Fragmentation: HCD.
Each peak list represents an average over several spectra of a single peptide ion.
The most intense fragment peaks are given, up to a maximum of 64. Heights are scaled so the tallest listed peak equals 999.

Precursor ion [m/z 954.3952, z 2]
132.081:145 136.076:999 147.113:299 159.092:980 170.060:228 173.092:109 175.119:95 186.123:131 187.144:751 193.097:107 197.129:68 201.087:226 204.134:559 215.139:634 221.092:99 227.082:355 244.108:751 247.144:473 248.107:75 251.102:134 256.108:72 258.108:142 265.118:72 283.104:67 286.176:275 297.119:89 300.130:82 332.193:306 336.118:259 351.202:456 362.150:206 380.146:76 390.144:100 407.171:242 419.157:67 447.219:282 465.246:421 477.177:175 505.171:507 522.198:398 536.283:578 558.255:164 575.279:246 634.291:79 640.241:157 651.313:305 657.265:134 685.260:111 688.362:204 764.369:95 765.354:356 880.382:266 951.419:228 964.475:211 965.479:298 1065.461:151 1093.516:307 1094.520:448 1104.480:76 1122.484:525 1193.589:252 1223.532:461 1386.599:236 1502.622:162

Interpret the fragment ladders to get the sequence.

With m/z 954.3952 and charge 2+, the precursor has a neutral mass of 1906.776 Da.

Series: y; read from: C-terminus; start: water plus a proton (19.018):
y1 147.113: +128.095 = K
y2 204.134: +57.021 = G
y3 351.202: +147.068 = F
y4 465.246: +114.044 = N
y5 536.283: +71.037 = A
y6 651.313: +115.030 = tentatively D
y7 765.354: +114.041 = N
y8 880.382: +115.028 = D
y9 951.419: +71.037 = A
y10 1065.461: +114.042 = N
y11 1122.484: +57.023 = G
y12 1223.532: +101.048 = T
y13 1386.599: +163.067 = Y
From: last y ion; to: whole peptide (MH+); difference: 521.18 = a stretch of undetermined residues

b series | from N-terminus | start H+ (1.007):
b2 244.108: +243.101 = a gap, perhaps D + Q, or E + N, or G + W
b3 407.171: +163.063 = Y
b4 522.198: +115.027 = D
b5 685.260: +163.062 = Y

These singly charged ions give only part of the sequence: <gap 243.101>YDYTGNADN<gap 115.030>ANFGK.

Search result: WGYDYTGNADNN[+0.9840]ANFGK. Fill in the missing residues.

WG accounts for the 243.101 gap (calc. 243.101).
N[+0.9840] accounts for the 115.030 gap (calc. 115.027).
Total: 1906.776 Da calculated, 1906.776 Da from the precursor.

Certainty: fairly high
Peak labels: 136.076 [imm Y] | 147.113 [y1] | 159.092 [imm W] | 186.123 [y2-H2O] | 193.097 [internal-GY-CO] | 204.134 [y2] | 221.092 [internal-GY] | 244.108 [b2] | 265.118 [internal-YT] | 336.118 [internal-GYD] | 351.202 [y3] | 380.146 [internal-DYT] | 407.171 [b3] | 465.246 [y4] | 522.198 [b4] | 536.283 [y5] | 651.313 [y6] | 657.265 [a5] | 685.260 [b5] | 765.354 [y7] | 880.382 [y8] | 951.419 [y9] | 1065.461 [y10] | 1104.480 [y11-H2O] | 1122.484 [y11] | 1223.532 [y12] | 1386.599 [y13]